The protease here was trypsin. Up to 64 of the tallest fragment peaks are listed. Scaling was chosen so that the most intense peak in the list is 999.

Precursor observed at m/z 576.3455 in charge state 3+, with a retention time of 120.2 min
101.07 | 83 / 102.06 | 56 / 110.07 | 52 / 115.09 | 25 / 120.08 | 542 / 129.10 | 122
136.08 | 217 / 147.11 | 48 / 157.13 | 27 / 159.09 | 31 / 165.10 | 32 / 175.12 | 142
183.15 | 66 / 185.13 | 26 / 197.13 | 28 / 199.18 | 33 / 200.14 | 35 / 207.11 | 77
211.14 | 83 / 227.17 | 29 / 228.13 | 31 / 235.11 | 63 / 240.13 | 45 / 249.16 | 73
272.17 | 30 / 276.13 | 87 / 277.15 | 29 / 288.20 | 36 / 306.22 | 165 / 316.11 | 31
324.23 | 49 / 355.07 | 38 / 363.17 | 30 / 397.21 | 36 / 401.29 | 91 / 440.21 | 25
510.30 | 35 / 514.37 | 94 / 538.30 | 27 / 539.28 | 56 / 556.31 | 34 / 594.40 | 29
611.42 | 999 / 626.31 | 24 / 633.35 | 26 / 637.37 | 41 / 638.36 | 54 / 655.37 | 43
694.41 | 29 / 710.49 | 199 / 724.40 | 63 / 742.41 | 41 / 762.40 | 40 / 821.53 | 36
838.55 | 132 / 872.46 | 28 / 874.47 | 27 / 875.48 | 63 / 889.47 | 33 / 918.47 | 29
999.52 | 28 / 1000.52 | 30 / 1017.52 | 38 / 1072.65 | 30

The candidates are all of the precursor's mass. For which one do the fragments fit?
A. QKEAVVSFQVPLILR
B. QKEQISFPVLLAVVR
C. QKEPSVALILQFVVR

Candidate A: QKEAVVSFQVPLILR. How many b and y ions match? 13 for A, 1 for B and 1 for C.

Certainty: 99%
Peak annotations:
y5+	611.42
b2-H2O++	120.08
y6+	710.49
y5++	306.22
y1+	175.12
y7+	838.55
y4+	514.37
y3+	401.29
int(FQ)	276.13
a1+	101.07
int(PL)	211.14
int(SF-CO)	207.11
int(PL-CO)	183.15
b7-H2O+	724.40
int(SF)	235.11
b5-NH3+	539.28
immonium E	102.06
b6-NH3+	638.36
int(PLI)	324.23
b2-NH3+	240.13
b6+	655.37
b7+	742.41
b6-H2O+	637.37
y2+	288.20
y7-NH3+	821.53
int(QV-CO)	200.14
b5+	556.31
int(LI-CO)	199.18
b8+	889.47
int(QV)	228.13
y9+	1072.65
b9-NH3+	1000.52
int(SFQ)	363.17
y5-NH3+	594.40
int(LI)	227.17
int(VP)	197.13
b9-H2O+	999.52
b5-H2O+	538.30
b4-NH3+	440.21